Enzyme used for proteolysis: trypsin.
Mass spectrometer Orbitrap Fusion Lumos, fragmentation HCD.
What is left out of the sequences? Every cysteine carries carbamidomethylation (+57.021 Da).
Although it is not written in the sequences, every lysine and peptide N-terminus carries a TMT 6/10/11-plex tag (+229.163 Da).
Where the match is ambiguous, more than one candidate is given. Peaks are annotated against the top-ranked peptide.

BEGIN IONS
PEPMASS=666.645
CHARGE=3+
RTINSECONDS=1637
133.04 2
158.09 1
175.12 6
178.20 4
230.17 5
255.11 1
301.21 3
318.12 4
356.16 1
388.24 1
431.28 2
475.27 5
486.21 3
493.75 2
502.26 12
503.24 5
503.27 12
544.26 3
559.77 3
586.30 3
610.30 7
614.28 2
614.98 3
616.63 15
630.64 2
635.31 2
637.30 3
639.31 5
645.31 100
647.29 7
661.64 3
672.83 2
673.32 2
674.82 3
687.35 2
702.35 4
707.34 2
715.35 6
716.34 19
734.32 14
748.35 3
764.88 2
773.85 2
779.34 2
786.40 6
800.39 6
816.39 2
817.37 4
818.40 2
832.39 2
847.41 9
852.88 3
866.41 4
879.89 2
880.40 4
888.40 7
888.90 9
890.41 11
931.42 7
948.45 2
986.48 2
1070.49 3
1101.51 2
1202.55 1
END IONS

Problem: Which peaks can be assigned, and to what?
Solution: 645.31 (precursor-64^3), 734.32 (y7), 503.27 (b3), 502.26 (y9^2), 847.41 (y8), 647.29 (y6), 610.30 (y11^2), 931.42 (b7-64), 715.35 (b5-64), 175.12 (y1), 475.27 (a3), 503.24 (y4), 230.17 (whole tag), 318.12 (y2-17), 486.21 (y4-17), 586.30 (b4-64), 559.77 (y10^2), 748.35 (b12^2), 674.82 (y12^2), 301.21 (b1), 133.04 (imm. C(cam)), 1101.51 (y10-17), 779.34 (b5), 816.39 (b6-64), 493.75 (y9-17^2), 832.39 (b14^2), 986.48 (y9-17), 1202.55 (y11-17), 158.09 (y1-17), 388.24 (b2)

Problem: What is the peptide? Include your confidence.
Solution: ASDM(ox)ETDRLSGSPACR
Assignment confidence: secure, 99%
Next best: none close

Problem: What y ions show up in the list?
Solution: y1, y4, y6, y7, y8, y9, y10, y11 and y12.

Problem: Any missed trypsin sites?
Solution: The count is 1, after R8.